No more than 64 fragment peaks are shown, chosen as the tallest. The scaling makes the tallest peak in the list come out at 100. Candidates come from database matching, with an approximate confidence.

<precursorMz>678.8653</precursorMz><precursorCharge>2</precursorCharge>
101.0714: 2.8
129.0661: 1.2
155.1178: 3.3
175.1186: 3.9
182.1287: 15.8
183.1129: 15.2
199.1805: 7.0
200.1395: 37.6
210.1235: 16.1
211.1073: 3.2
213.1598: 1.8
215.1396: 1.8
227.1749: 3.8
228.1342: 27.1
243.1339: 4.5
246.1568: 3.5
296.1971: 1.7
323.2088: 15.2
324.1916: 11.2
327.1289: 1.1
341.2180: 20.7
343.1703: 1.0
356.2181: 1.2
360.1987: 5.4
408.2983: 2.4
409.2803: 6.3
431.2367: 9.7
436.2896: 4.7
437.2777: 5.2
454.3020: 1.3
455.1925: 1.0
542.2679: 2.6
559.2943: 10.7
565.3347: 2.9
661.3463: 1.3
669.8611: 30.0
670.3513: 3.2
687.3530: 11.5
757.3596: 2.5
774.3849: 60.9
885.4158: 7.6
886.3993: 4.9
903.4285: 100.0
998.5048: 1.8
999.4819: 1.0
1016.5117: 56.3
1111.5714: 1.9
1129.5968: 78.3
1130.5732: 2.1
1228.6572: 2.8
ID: QVLIESQQANAR [99%]
Mass error: +0.2 ppm; Measured neutral mass: 1355.716 Da
Assigned peaks: 175.12 y1; 246.16 y2; 360.20 y3; 431.24 y4; 559.29 y5; 687.35 y6; 774.38 y7; 903.43 y8; 1016.51 y9; 1129.60 y10; 1228.66 y11; 228.13 b2; 341.22 b3; 454.30 b4; 1111.57 b10; 343.17 y3-NH3; 542.27 y5-NH3; 757.36 y7-NH3; 885.42 y8-H2O; 886.40 y8-NH3; 998.50 y9-H2O; 999.48 y9-NH3; 210.12 b2-H2O; 211.11 b2-NH3; 323.21 b3-H2O; 324.19 b3-NH3; 436.29 b4-H2O; 437.28 b4-NH3; 565.33 b5-H2O; 101.07 a1; 200.14 a2; 669.86 precursor-H2O++; 670.35 precursor-NH3++; 199.18 internal-LI-CO; 213.16 internal-VL; 215.14 internal-IE-CO; 227.17 internal-LI; 243.13 internal-IE; 356.22 internal-LIE

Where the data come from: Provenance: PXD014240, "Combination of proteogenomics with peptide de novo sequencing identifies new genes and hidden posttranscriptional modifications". The sample is from Sordaria macrospora. Proteins were proteolysed with trypsin.